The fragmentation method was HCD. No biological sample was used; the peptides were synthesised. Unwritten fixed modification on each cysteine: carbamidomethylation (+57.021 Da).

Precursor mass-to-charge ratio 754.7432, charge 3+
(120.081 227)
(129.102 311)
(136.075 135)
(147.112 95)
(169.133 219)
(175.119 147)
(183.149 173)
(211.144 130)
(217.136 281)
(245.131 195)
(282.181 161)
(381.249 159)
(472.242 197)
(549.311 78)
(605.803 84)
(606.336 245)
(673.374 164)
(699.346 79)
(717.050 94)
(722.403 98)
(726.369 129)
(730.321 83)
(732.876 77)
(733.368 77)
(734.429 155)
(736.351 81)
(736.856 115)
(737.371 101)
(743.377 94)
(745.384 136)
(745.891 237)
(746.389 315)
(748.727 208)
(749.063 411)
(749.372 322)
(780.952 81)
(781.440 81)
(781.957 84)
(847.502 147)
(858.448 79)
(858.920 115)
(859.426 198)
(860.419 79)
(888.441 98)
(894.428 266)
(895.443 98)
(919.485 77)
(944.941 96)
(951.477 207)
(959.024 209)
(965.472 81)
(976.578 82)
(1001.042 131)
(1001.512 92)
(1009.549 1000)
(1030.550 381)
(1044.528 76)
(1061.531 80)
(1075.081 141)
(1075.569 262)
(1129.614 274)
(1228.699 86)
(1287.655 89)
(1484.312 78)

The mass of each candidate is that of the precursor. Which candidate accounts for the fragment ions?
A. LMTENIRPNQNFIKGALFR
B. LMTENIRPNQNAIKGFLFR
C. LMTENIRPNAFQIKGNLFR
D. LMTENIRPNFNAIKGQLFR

C; LMTENIRPNAFQIKGNLFR.

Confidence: 0.99
Fragment assignments: {"120.081": "immonium F", "175.119": "y1", "217.136": "a2", "245.131": "b2", "549.311": "y4", "606.336": "y5", "699.346": "b12-H2O²⁺", "717.050": "y18³⁺", "734.429": "y6", "749.063": "p-NH3³⁺", "858.448": "b7", "959.024": "y16²⁺", "1001.042": "y17-NH3²⁺", "1009.549": "y17²⁺", "1075.081": "y18²⁺", "1287.655": "b11"}